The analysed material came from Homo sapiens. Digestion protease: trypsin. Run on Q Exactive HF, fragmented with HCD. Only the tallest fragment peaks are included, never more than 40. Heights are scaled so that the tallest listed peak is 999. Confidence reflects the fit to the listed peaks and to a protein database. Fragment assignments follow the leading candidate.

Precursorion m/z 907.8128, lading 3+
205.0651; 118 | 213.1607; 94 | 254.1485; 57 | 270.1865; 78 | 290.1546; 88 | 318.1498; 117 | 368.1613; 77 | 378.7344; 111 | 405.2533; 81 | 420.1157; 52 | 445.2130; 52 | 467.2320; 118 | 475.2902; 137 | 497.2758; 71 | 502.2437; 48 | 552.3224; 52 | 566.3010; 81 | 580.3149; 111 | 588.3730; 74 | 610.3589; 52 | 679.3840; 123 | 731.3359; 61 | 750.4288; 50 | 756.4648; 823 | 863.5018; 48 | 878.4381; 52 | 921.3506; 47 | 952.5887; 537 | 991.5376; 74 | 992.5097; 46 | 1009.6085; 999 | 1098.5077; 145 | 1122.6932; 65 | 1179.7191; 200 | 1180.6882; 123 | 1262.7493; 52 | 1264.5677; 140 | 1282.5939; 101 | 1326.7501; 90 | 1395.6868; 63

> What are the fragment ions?
M(+15.99)G internal = 205.0651; b2 = 213.1607; b3 = 270.1865; IM(+15.99)G internal = 318.1498; GYF internal = 368.1613; y8^2 = 378.7344; PSIM(+15.99) internal = 445.2130; VGYF internal = 467.2320; y5 = 475.2902; PAISGA internal = 497.2758; a5 = 552.3224; b5 = 580.3149; y6 = 588.3730; b6 = 679.3840; y8 = 756.4648; y10 = 952.5887; y11 = 1009.6085; b10 = 1098.5077; y12 = 1122.6932; y13 = 1179.7191; y14-CH4SO = 1262.7493; b12-H2O = 1264.5677; b12 = 1282.5939; y14 = 1326.7501

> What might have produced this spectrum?
IVGYFVSGC(+57.02)DPSIM(+15.99)GIGPVPAISGALK - 0.99

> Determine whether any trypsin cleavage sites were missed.
No missed sites.

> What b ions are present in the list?
b2, b3, b5, b6, b10 and b12.

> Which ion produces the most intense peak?
m/z 1009.6085 is assigned as y11, that is, the last 11 residues (GPVPAISGALK), charge 1+.